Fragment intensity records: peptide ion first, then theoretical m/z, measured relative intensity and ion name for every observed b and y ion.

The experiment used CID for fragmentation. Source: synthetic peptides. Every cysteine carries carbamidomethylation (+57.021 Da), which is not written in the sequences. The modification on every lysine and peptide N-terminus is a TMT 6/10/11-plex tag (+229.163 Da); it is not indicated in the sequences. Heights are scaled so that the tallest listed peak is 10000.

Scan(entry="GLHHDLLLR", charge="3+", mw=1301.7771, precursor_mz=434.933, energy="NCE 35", productMz=[383.732,537.335,395.214,629.398,514.371,337.700,508.804,451.756,401.287,400.276,175.119,269.171,766.457,288.203,564.840,287.192], intensity=[10000,5801,3999,3799,1899,1400,1000,900,800,700,300,300,300,200,200,100], assignment=["y6++","b3","b5++","y5","y4","b4++","y8++","b6++","y3","b2","y1","b3++","y6","y2","b8++","b1"])

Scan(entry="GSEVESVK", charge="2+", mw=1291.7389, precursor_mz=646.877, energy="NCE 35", productMz=[376.276,562.376,731.377,503.266,790.487,602.335,475.344,691.419,917.478,818.409,374.224,503.785,1006.562,919.530,287.192,346.213,460.269], intensity=[10000,9702,9399,8701,6299,5801,5000,4800,4399,4299,1700,1700,1600,1400,1100,900,200], assignment=["y1","y3","b5","b3","y5","b4","y2","y4","b7","b6","b2","y7++","y7","y6","b1","y4++","y6++"])

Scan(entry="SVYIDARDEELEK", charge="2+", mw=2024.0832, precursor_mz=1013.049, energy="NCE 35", productMz=[807.445,1218.653,609.830,876.488,1149.610,991.515,376.276,579.334,618.402,1649.822,747.445,1407.695,1278.653,692.418,825.415,416.271,1333.680,505.318,1609.827,854.951,878.482,1034.583,317.202,1520.779,760.893,805.417,1147.616,1446.764,667.344,704.351,1708.896,575.309,639.830], intensity=[10000,9800,3899,3000,2900,1700,1600,1600,1500,1500,1400,1300,1000,900,900,800,700,600,600,500,500,500,400,400,300,300,300,300,200,200,200,100,100], assignment=["b5","y8","y8++","y5","b8","y6","y1","b3","y3","b12","y4","b10","b9","b4","b12++","b2","y9","y2","y11","y12++","b6","b7","b1","b11","b11++","y11++","y7","y10","y9++","b10++","y12","b8++","b9++"])